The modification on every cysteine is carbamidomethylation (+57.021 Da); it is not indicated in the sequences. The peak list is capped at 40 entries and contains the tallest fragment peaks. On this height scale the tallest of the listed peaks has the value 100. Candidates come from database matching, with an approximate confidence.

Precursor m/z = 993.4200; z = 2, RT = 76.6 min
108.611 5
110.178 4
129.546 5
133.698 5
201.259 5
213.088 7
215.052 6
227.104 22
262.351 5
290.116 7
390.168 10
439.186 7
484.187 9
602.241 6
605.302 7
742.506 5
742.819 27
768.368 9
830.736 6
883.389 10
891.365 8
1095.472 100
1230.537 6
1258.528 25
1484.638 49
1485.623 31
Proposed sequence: MGTPDPEYPDDYSQGGTR
Confidence in the match: highly likely, 90%
PTMs: none
Molecular formula: C83H120N22O33S
Monoisotopic mass: 1984.8109 Da
Explained intensity: 77%
Backbone bonds with an ion: 7 of 17
Neutral mass: 1984.825 Da
Order not fixed by the main ion series: M1-T3, P4-D5, P6-E7, P9-D10, S13-R18
Annotated peaks: 605.302 is y6 | 768.368 is y7 | 883.389 is y8 | 1095.472 is y10 | 1258.528 is y11 | 1484.638 is y13 | 742.819 is y13²⁺ | 290.116 is b3 | 891.365 is b8 | 484.187 is b5-H2O | 213.088 is int(PD) | 227.104 is int(PE) | 390.168 is int(PEY) | 439.186 is int(PDPE)

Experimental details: The specimen is from Homo sapiens. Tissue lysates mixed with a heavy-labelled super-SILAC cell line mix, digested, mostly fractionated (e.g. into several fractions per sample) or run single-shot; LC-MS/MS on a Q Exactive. Recorded for this sample: material: cell line. Proteins were proteolysed with trypsin. Acquired with HCD fragmentation.